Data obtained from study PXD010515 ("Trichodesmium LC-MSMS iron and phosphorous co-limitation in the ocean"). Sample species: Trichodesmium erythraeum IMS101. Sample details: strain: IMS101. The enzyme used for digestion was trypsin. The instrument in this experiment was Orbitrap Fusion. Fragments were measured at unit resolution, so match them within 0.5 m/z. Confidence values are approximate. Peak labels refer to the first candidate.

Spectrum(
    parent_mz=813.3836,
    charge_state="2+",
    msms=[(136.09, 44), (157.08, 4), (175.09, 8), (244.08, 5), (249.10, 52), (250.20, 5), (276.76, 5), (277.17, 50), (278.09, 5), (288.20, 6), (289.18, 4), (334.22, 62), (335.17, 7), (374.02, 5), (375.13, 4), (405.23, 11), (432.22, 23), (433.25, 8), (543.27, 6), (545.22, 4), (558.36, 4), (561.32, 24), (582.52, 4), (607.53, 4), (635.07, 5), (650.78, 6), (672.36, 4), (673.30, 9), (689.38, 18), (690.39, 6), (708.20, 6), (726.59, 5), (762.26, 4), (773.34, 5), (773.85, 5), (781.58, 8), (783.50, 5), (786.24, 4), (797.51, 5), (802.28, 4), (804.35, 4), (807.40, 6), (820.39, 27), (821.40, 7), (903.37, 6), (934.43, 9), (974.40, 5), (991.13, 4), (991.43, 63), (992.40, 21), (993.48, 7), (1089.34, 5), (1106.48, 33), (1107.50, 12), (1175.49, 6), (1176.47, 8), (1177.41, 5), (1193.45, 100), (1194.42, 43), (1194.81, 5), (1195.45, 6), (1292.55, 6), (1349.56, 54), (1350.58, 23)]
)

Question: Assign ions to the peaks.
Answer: y1-H2O+ 157.08; y1+ 175.09; a2+ 249.10; b2+ 277.17; y2+ 288.20; b3+ 334.22; a4+ 405.23; y4+ 432.22; b4+ 433.25; y5-H2O+ 543.27; y5+ 561.32; y6-NH3+ 672.36; y6+ 689.38; y6+ isotope 690.39; y7-H2O+ 802.28; p-H2O++ 804.35; y7+ 820.39; y7+ isotope 821.40; y8+ 934.43; y9-NH3+ 974.40; y9+ 991.43; y9+ isotope 992.40; y10+ 1106.48; y10+ isotope 1107.50; y11-H2O+ 1175.49; y11+ 1193.45; y12+ 1292.55; y13+ 1349.56; y13+ isotope 1350.58

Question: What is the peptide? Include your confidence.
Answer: YLGVSDGNMQEGSLR
Reliability: 99%